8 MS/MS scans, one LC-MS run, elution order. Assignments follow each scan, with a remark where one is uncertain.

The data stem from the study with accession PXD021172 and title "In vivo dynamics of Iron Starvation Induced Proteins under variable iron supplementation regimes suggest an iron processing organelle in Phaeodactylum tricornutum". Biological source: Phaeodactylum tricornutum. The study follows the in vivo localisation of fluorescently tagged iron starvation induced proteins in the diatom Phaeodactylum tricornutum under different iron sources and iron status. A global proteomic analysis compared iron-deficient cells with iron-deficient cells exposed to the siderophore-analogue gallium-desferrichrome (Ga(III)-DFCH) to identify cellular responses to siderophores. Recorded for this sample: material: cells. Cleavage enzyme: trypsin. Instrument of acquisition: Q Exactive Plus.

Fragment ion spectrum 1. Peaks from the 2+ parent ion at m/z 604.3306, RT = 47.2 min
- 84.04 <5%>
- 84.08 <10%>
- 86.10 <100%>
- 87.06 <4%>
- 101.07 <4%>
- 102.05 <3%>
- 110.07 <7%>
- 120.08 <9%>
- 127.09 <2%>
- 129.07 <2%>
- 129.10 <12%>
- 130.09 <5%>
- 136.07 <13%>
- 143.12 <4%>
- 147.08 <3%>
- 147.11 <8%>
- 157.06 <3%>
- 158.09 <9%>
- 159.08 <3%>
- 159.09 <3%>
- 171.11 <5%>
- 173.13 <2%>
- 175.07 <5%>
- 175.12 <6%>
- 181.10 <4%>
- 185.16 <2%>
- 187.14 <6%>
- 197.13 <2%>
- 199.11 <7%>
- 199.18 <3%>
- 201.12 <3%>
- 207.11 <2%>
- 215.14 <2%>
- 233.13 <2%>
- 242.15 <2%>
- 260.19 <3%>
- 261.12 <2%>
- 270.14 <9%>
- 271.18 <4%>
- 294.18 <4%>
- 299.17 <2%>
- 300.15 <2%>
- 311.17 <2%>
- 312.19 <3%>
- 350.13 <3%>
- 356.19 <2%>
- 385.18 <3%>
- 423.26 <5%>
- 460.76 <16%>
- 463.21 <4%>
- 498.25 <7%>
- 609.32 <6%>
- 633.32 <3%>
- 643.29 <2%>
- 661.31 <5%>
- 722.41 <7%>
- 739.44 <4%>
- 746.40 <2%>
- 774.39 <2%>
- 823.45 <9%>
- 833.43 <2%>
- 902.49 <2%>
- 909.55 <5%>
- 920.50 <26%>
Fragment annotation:
147.11	y1+ +K
260.19	y2+ +L
423.26	y3+ +Y
609.32	y4+ +E(+57.02)
722.41	y5+ +I
823.45	y6+ +T
920.50	y7+ +P
460.76	y7++
175.07	b2+ +SS
129.10	y1-H2O+
130.09	y1-NH3+
902.49	y7-H2O+
157.06	b2-H2O+
270.14	b3-H2O+
147.08	a2+
171.11	internal PT-CO
173.13	internal SI-CO
181.10	internal PT-H2O
187.14	internal TI-CO
197.13	internal TI-H2O
199.11	internal PT
201.12	internal SI
215.14	internal TI
294.18	internal IPT-H2O
300.15	internal IE(+57.02)
312.19	internal IPT
350.13	internal E(+57.02)Y
463.21	internal IE(+57.02)Y
498.25	internal PTIE(+57.02)
661.31	internal PTIE(+57.02)Y
84.08	imm K-NH3
86.10	imm L/I
136.07	imm Y
Candidate: SSIPTIE(+57.02)YLK - 90%
Monoisotopic mass: 1206.6496 Da; Precursor mass error: -2.4 ppm; Matched intensity: 74%

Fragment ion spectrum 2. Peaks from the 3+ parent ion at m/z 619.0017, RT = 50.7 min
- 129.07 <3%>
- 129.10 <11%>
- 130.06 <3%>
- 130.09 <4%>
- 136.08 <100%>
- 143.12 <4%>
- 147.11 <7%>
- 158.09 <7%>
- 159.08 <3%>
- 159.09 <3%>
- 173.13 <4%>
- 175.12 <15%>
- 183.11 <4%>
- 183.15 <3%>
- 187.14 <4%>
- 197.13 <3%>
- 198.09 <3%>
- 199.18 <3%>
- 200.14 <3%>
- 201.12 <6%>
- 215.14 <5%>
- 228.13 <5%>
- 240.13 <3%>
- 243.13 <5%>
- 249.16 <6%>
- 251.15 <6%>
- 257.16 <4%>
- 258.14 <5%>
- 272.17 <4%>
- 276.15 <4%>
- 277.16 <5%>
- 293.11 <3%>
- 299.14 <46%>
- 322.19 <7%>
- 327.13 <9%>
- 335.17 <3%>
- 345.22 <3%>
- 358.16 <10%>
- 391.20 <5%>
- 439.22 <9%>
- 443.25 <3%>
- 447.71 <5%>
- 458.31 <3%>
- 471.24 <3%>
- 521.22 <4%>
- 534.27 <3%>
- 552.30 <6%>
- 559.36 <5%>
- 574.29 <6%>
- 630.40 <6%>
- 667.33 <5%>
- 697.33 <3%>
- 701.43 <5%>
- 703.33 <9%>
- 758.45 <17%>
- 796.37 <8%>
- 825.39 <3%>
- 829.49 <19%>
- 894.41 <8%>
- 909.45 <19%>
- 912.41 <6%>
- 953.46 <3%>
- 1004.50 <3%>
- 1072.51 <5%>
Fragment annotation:
175.12	y1+ +R
345.22	y3+ +VA
458.31	y4+ +I
559.36	y5+ +T
630.40	y6+ +A
701.43	y7+ +A
758.45	y8+ +G
829.49	y9+ +A
251.15	b2+ +LH
322.19	b3+ +A
534.27	b5+ +PD
697.33	b6+ +Y
825.39	b7+ +Q
158.09	y1-NH3+
894.41	b8-H2O+
447.71	b8-H2O++
129.07	internal AG
173.13	internal SI-CO
183.11	internal SI-H2O
187.14	internal TI-CO
197.13	internal TI-H2O
201.12	internal SI
215.14	internal TI
136.08	imm Y
Candidate: LHAPDYQSIAGAATIVAR at M+1 - 99%
Monoisotopic mass: 1852.9795 Da; Matched intensity: 49%

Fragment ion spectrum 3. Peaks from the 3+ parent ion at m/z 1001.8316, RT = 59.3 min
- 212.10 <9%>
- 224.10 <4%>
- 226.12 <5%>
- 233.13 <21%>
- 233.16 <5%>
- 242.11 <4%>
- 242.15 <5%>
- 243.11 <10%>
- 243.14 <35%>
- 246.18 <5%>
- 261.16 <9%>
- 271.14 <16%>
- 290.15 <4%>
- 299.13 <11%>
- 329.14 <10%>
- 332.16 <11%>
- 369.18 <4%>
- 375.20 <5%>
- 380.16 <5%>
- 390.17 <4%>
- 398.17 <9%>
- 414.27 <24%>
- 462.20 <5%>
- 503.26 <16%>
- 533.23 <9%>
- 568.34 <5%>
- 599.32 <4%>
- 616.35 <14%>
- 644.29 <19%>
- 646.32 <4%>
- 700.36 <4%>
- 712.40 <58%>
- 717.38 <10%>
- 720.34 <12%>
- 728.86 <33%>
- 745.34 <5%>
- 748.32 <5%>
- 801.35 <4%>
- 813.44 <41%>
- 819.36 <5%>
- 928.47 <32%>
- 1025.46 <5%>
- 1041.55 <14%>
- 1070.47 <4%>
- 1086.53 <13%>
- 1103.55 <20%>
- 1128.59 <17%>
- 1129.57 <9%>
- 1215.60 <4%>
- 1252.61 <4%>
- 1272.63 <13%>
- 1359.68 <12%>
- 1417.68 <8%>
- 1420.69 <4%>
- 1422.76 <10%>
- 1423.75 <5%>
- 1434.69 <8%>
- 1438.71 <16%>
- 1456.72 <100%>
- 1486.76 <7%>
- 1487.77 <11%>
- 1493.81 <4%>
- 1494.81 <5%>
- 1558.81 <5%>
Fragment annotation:
246.18	y2+ +VK
414.27	y4+ +PA
712.40	y7+ +PNS
813.44	y8+ +T
928.47	y9+ +D
1041.55	y10+ +L
1128.59	y11+ +S
1272.63	y13+ +GS
1359.68	y14+ +S
1456.72	y15+ +P
728.86	y15++
261.16	b2+ +IF
375.20	b3+ +N
503.26	b4+ +Q
616.35	b5+ +L
717.38	b6+ +T
1103.55	b11+
1434.69	b14+ +PYA
242.15	y5-H2O++
1438.71	y15-H2O+
720.34	y15-NH3++
243.14	b2-H2O+
599.32	b5-NH3+
700.36	b6-NH3+
1086.53	b11-NH3+
1417.68	b14-NH3+
233.16	a2+
212.10	internal PN
224.10	internal PSG-H2O
242.11	internal PSG
243.11	internal NQ
299.13	internal PNS
329.14	internal PSGS
332.16	internal PYA
390.17	internal FNQ
Candidate: IFNQLTGQSGGPYAIPSGSSLDTPNSPAVK - 90%
Monoisotopic mass: 3002.4985 Da; Precursor mass error: -8.5 ppm; Matched intensity: 75%

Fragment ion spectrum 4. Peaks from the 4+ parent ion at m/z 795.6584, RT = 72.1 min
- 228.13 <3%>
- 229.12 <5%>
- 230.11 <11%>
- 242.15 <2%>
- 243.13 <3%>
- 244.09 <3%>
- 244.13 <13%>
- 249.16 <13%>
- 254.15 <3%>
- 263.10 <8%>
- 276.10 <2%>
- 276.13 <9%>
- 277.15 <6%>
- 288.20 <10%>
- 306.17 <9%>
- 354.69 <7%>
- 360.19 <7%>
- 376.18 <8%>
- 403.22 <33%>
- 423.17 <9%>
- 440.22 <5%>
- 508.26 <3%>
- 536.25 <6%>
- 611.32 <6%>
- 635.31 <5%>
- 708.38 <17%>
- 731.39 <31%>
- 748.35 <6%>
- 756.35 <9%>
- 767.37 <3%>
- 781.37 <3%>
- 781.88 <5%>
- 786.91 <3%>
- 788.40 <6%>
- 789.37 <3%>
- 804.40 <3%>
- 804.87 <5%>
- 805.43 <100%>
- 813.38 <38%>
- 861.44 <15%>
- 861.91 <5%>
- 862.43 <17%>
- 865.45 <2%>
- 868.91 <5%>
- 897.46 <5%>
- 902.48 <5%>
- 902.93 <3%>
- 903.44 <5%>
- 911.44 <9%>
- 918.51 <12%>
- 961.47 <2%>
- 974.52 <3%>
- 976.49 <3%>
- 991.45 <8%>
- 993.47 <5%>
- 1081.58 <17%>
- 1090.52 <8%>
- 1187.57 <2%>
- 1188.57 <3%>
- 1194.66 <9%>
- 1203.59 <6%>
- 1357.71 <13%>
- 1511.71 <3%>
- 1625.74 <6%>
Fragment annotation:
288.20	y2+ +LR
611.32	y5+ +HGE
306.17	y5++
708.38	y6+ +P
354.69	y6++
805.43	y7+ +P
403.22	y7++
918.51	y8+ +L
1081.58	y9+ +Y
1194.66	y10+ +I
1357.71	y11+ +Y
276.13	b3+ +FGA
423.17	b4+ +M(+15.99)
536.25	b5+ +I
635.31	b6+ +V
1511.71	b13+
756.35	b13++
1625.74	b14+ +N
813.38	b14++
861.91	b15++ +P
911.44	b16++ +V
1187.57	b20++
788.40	y7-NH3+
804.87	b14-NH3++
902.93	b16-NH3++
508.26	a5+
243.13	internal EL
244.09	internal EN
249.16	internal YI-CO
276.10	internal GAM(+15.99)
277.15	internal YI
360.19	internal M(+15.99)IV
440.22	internal YIY
903.44	b16-NH3++ iso1
Candidate: FGAM(+15.99)IVDALREYENPVYIYLPPHGELR at M+1 - 99%
Monoisotopic mass: 3177.5957 Da; Matched intensity: 67%

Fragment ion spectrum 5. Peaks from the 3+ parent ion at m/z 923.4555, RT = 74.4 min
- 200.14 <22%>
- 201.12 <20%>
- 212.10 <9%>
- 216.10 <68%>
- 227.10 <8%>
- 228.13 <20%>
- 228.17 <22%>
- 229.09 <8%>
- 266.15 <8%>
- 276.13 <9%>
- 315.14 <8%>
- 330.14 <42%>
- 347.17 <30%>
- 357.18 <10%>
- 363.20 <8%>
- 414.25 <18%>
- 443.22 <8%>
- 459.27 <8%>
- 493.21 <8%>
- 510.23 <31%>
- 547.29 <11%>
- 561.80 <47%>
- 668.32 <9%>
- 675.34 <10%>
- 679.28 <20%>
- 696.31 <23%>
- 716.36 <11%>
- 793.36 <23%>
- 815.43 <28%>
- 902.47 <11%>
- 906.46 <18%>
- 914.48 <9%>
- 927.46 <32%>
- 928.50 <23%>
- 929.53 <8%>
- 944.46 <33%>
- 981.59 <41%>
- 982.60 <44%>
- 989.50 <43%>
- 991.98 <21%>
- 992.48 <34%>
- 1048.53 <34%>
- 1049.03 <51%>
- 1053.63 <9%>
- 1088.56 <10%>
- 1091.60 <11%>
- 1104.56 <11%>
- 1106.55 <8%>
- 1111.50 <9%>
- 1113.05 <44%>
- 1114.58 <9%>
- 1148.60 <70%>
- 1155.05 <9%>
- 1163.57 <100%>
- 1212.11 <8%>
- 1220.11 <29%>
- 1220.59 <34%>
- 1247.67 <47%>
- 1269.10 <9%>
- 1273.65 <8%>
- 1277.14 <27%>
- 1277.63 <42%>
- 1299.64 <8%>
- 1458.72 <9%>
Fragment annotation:
347.17	y3+ +GDR
547.29	y5+ +SI
675.34	y6+ +Q
902.47	y8+ +NI
989.50	y9+ +S
1088.56	y10+ +V
1299.64	y12+ +PN
991.98	y18++
1048.53	y19++ +L
1113.05	y20++ +E
1163.57	y21++ +T
1220.11	y22++ +L
1277.14	y23++ +N
216.10	b2+ +TN
330.14	b3+ +N
443.22	b4+ +L
1155.05	y21-NH3++
992.48	y18++ iso1
1049.03	y19++ iso1
Candidate: TNNLTELEQFVTGPNVSNIQSIGDR with a sodium ion in place of a proton (+21.982 Da) (unlocalised) - 90%

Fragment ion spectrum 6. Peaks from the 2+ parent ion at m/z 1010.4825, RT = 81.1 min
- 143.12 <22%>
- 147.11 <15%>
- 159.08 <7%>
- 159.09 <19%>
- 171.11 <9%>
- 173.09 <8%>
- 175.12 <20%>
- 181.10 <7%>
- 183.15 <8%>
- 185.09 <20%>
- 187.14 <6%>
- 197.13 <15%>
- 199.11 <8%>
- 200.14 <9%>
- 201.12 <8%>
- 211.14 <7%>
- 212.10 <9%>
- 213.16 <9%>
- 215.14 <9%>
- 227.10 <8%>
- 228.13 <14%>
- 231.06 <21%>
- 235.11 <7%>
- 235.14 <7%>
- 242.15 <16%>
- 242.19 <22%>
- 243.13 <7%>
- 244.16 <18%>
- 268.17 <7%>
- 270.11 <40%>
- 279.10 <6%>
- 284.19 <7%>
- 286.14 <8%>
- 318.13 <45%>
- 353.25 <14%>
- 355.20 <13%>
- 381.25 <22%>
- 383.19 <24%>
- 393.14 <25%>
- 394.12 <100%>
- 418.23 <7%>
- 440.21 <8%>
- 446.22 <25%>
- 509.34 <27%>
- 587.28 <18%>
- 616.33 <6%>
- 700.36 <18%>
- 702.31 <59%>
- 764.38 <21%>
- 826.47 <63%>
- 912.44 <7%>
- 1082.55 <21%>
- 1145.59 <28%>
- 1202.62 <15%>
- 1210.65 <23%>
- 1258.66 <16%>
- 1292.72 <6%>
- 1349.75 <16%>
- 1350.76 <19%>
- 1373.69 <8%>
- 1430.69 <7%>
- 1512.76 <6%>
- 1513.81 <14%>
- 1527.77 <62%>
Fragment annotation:
318.13	y3+ +PSD
446.22	y4+ +K
616.33	y6+ +GL
826.47	y8+ +PL
1145.59	y11+ +GFD
1258.66	y12+ +I
1373.69	y13+ +D
1527.77	y15+ +PG
764.38	y15++
231.06	b2+ +DD
394.12	b3+ +Y
268.17	internal PLG
270.11	internal PGD
284.19	internal LGL
286.14	internal GDI
381.25	internal PLGL
383.19	internal PGDI
440.21	internal PGDIG
509.34	internal PLGLK
587.28	internal PGDIGF
Candidate: DDYVPGDIGFDPLGLKPSD - 50%; DDYVPGDLGFDPLGLKPSD - 50%
I/L variants: identical fragment masses.

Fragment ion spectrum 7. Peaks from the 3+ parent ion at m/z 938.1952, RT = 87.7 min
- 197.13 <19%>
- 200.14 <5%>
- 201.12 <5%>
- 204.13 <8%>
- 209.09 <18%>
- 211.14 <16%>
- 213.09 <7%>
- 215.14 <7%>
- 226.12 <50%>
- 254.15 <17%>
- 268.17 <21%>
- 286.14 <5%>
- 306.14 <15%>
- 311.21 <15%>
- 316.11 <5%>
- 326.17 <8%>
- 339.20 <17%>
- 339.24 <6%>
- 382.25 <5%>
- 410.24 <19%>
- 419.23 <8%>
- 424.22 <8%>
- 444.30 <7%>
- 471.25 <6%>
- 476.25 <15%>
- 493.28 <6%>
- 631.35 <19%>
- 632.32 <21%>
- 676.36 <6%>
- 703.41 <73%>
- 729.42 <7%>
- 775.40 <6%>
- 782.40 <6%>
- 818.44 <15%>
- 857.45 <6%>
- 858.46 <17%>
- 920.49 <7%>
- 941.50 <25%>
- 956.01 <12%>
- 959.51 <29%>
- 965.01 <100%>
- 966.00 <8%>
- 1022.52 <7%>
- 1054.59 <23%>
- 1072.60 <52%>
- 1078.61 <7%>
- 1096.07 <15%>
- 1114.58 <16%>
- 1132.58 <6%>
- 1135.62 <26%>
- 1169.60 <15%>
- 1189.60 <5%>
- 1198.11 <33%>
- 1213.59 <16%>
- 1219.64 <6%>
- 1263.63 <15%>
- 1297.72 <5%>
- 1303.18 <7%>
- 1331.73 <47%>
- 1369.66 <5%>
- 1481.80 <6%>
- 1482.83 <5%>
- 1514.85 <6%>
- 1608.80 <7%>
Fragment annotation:
493.28	y5+
703.41	y7+ +PL
818.44	y8+ +D
1078.61	y10+ +IF
1135.62	y11+ +G
1331.73	y13+ +PV
382.25	b3+ +(+57.02)-KPV
729.42	b6+ +FSI
858.46	b7+ +E
959.51	b8+ +T
1072.60	b9+ +I
1297.72	b12+ +PGA
200.14	y2-H2O+
201.12	y2-NH3+
419.23	y4-NH3+
476.25	y5-NH3+
941.50	b8-H2O+
471.25	b8-H2O++
1054.59	b9-H2O+
226.12	internal PGA
254.15	internal PVG
268.17	internal IPG
326.17	internal DPL
339.20	internal IPGA
410.24	internal PGALA
Candidate: (+57.02)-KPVFSIETIPGALAPVGIFDPLGFAAK - 30%; anything else - 70%

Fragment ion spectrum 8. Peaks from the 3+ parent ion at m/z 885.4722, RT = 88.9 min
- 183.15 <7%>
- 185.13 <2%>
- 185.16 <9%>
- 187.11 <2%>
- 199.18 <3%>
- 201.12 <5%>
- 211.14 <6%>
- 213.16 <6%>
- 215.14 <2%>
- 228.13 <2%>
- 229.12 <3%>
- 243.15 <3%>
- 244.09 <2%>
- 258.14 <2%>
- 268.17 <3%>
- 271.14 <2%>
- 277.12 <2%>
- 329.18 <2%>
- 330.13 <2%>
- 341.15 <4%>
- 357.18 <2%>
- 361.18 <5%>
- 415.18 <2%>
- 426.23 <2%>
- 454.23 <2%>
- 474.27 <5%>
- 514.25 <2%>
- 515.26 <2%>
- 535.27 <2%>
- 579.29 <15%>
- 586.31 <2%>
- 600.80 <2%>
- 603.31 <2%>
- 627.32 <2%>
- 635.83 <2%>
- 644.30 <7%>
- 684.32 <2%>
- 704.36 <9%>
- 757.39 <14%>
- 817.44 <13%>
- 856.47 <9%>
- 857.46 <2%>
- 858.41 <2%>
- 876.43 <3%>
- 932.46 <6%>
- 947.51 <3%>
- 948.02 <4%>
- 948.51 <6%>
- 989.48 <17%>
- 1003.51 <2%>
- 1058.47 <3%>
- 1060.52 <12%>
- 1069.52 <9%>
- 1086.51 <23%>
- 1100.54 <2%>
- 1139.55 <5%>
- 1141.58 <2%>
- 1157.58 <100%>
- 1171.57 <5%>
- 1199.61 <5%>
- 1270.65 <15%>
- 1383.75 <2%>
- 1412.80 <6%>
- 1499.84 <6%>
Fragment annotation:
361.18	y3+ +GER
474.27	y4+ +I
603.31	y5+ +E
704.36	y6+ +T
817.44	y7+ +L
932.46	y8+ +D
989.48	y9+ +G
1060.52	y10+ +A
1157.58	y11+ +P
579.29	y11++
635.83	y12++ +L
1383.75	y13+ +I
213.16	b2+ +VL
644.30	b6+
757.39	b7+ +L
856.47	b8+ +V
1086.51	b10+ +DD
1199.61	b11+ +L
1270.65	b12+ +A
1139.55	y11-H2O+
627.32	y12-NH3++
185.16	a2+
183.15	internal LP-CO
185.13	internal AL
201.12	internal DL-CO
211.14	internal LP
215.14	internal LT
229.12	internal DL
244.09	internal AGD
330.13	internal VDD
341.15	internal PAGD
357.18	internal AGDL
415.18	internal DDLA
454.23	internal PAGDL
Candidate: VLEAC(+57.02)ALVDDLAILPAGDLTEIGER at M+1 - 90%
Monoisotopic mass: 2652.3680 Da; Matched intensity: 78%